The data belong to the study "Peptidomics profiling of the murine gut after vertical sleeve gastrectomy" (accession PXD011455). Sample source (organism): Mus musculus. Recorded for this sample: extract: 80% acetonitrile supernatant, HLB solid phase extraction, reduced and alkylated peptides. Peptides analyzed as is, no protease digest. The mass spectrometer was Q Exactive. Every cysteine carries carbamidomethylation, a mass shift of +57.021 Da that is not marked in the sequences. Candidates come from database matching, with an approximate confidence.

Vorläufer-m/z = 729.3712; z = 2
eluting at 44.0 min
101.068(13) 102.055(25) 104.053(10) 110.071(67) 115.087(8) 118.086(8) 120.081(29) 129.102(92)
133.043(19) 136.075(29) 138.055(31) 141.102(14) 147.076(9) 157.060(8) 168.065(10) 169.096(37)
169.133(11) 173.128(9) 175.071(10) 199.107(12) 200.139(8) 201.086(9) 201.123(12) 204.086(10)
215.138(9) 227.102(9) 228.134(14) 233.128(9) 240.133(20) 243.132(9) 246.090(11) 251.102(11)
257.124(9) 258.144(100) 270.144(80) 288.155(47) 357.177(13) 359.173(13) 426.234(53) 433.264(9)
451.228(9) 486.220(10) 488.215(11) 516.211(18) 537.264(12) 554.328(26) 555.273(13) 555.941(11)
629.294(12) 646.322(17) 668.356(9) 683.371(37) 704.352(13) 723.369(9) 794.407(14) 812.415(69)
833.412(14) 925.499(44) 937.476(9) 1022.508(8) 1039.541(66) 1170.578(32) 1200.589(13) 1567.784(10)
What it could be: {"SSLMNLEEKPAPAA": "firm"}
Modified residues: none | Calculated mass: 1456.7232 Da | Mass error: +3.2 ppm | Intensity explained: 64% | Cleavages seen: 9 of 13 | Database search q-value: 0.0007 | Protein: Apolipoprotein A-II (Apoa2, P09813) | Position in protein: 88-101 | Protein's organism: Mus musculus | Neutral mass: 1456.728 Da
What each peak is: imm. E (102.055) | imm. M (104.053) | int PA-CO (141.102) | a2 (147.076) | b2-H2O (157.060) | int PA (169.096) | int SL-CO (173.128) | b2 (175.071) | int NL-CO (200.139) | int SL (201.123) | int LE-CO (215.138) | int NL (228.134) | y3-H2O (240.133) | int LE (243.132) | int MN (246.090) | y3 (258.144) | b3-H2O (270.144) | b3 (288.155) | int NLE (357.177) | int LMN (359.173) | y5 (426.234) | int NLEE (486.220) | int MNLE (488.215) | b5-NH3 (516.211) | y6 (554.328) | b6-NH3 (629.294) | b6 (646.322) | y7 (683.371) | y8-H2O (794.407) | y8 (812.415) | y9 (925.499) | y10-NH3 (1022.508) | y10 (1039.541) | y11 (1170.578) | b11 (1200.589)